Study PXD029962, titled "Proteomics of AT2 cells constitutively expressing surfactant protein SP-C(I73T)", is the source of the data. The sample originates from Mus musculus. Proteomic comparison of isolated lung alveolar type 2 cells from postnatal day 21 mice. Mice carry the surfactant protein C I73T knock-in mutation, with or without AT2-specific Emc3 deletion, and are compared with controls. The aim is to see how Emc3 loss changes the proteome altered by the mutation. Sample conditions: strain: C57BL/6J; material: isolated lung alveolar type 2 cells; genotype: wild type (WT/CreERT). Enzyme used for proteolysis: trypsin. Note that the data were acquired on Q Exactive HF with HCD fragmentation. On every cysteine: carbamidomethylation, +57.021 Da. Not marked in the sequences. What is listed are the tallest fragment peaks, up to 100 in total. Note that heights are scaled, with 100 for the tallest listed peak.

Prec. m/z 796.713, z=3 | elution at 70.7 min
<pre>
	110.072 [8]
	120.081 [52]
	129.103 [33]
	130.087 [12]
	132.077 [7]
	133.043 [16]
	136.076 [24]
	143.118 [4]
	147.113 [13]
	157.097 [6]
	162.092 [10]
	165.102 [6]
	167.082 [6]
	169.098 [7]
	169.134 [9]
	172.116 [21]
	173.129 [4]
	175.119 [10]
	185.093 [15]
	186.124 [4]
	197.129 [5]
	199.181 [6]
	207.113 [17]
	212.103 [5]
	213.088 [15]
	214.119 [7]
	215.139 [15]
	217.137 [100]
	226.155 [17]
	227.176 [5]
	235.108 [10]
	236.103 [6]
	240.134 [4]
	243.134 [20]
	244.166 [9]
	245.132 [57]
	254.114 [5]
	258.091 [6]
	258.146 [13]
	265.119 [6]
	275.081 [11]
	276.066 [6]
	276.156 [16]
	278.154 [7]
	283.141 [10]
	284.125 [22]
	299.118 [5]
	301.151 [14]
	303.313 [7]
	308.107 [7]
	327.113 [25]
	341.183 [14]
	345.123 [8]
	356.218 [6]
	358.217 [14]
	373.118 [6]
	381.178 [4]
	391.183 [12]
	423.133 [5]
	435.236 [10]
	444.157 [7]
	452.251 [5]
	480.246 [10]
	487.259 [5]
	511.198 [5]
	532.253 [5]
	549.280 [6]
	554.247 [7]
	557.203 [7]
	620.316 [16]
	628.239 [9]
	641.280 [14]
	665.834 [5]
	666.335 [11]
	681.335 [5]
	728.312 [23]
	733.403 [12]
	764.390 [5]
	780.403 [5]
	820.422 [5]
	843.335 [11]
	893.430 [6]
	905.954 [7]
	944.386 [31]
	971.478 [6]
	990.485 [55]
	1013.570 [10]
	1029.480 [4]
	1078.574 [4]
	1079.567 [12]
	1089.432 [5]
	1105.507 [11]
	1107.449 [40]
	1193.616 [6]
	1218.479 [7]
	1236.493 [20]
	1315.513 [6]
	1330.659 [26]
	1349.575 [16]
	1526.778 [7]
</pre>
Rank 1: FSPSCPDAPVPKDPCIANPYR
Confidence: very strong
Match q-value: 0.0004 | Organism: Mus musculus
Peaks accounted for:
120.081 imm F
133.043 imm C(cam)
136.076 imm Y
175.119 y1
207.113 a2
235.108 b2
283.141 int. ANP
284.125 int. PDA
327.113 int. PSC-H2O
341.183 int. PKD
345.123 int. PSC
373.118 int. CPD
381.178 int. PDAP
435.236 y3
444.157 int. CPDA
480.246 int. PDAPV
532.253 y4-NH3
549.280 y4
557.203 int. PSCPD
620.316 y5
628.239 int. PSCPDA
665.834 y11^2
733.403 y6
893.430 y7
990.485 y8
1105.507 y9
1330.659 y11
1526.778 y13
Looks chimeric with: MLLEYTDSSYDEK, 2+, precursor 797.36. Ions: y1 147.113, b2 245.132, y2 276.156, b3 358.217, y3 391.183, b4 487.259, y4 554.247, y5 641.280, y6 728.312, y7 843.335, y8 944.386, y9 1107.449, y10 1236.493, y11 1349.575